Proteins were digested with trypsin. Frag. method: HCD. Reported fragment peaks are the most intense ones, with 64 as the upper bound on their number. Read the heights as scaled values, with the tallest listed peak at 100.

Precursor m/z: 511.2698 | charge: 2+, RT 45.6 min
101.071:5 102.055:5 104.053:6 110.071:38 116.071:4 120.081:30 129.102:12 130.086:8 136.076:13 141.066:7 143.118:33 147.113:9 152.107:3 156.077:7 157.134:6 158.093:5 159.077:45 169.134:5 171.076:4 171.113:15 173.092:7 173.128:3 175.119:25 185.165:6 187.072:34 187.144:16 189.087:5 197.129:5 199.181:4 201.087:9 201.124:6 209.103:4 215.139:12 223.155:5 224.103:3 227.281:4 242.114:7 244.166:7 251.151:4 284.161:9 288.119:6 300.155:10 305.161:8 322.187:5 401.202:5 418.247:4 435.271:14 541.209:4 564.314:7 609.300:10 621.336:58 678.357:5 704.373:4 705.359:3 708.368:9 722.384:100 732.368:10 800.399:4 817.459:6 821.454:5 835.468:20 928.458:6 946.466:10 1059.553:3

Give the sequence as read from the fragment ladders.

Taking the precursor at m/z 511.2698 with its charge of 2+, we get a neutral mass of 1020.525 Da.

y fragments, read from the C-terminus, starting with one water and one proton (19.018):
y1 175.119: +156.101 = R
y2 322.187: +147.068 = F
y3 435.271: +113.084 = L/I
y4 564.314: +129.043 = E
y5 621.336: +57.022 = G
y6 722.384: +101.048 = T
y7 835.468: +113.084 = L/I
Last y ion to MH+: 186.06 = a gap (could be W, or A + D, or E + G, in either order)

b ladder (N-terminus first), start = proton (1.007):
b(n) 187.072: +186.065 = a gap (could be W, or A + D, or E + G, in either order)
b(n) 300.155: +113.083 = L/I
b(n) 401.202: +101.047 = T

From these steps alone: [gap 186.065]LTGELFR. I and L are not distinguished.

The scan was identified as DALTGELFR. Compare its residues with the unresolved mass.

The gap of 186.065 is DA, calculated 186.064.
Its calculated mass is 1020.524 Da, and the precursor gives 1020.525.

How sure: high
Assigned peaks: y1 = 175.12, y2 = 322.19, y3 = 435.27, y4 = 564.31, y5 = 621.34, y6 = 722.38, y7 = 835.47, b2 = 187.07, b3 = 300.16, b4 = 401.20, y1-NH3 = 158.09, y2-NH3 = 305.16, y3-NH3 = 418.25, y6-H2O = 704.37, y6-NH3 = 705.36, y7-H2O = 817.46, a2 = 159.08, LT-CO internal = 187.14, LT-H2O internal = 197.13, LT internal = 215.14, TGE internal = 288.12, imm. E = 102.06, imm. F = 120.08